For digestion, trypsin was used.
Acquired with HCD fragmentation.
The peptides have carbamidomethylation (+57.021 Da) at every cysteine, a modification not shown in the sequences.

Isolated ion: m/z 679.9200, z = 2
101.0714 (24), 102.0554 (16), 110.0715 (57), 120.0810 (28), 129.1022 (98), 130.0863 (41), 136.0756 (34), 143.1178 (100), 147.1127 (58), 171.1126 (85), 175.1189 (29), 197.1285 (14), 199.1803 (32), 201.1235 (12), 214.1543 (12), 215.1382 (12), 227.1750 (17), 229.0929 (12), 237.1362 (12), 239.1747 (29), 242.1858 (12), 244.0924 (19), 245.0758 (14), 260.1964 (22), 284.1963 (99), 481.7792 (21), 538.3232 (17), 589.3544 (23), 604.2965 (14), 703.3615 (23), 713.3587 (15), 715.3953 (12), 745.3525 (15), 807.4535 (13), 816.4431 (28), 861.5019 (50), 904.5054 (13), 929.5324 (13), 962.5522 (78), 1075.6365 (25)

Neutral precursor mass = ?
1357.825 Da, calculated as (m/z − 1.00728) × 2.

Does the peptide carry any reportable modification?
No, none to report.

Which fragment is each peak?
immonium E = 102.0554, y1-H2O = 129.1022, y1-NH3 = 130.0863, a2 = 143.1178, y1 = 147.1127, b2 = 171.1126, internal LT-H2O = 197.1285, internal IL-CO = 199.1803, internal LT = 215.1382, internal IL = 227.1750, y2-H2O = 242.1858, y2 = 260.1964, b3 = 284.1963, y9 2+ = 481.7792, y10 2+ = 538.3232, y5 = 589.3544, y8 = 861.5019, y9 = 962.5522, y10 = 1075.6365

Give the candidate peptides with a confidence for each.
1) GILLTGSKTEVLK 0.99

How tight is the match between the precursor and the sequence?
Calculated m/z 679.9163 implies an error of +5.4 ppm.

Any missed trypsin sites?
After K8; 1 in total.